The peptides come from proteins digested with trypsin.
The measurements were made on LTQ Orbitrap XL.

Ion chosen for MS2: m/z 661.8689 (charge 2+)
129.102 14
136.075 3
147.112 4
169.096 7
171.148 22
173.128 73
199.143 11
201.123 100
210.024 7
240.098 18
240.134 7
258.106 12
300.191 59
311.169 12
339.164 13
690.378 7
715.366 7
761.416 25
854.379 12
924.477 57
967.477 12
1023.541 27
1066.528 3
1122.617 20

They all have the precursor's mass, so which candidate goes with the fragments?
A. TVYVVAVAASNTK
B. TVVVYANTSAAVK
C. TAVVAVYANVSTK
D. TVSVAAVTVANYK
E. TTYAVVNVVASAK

Answer: B
Count of matched b and y ions: 5 for A, 8 for B, 1 for C, 3 for D and 1 for E.

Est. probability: 0.99
Interpreted peaks:
y1-H2O: 129.10
immonium Y: 136.08
y1: 147.11
internal VV-CO: 171.15
a2: 173.13
internal VV: 199.14
b2: 201.12
b3: 300.19
y7: 690.38
y8: 761.42
y9: 924.48
y10: 1023.54
y11: 1122.62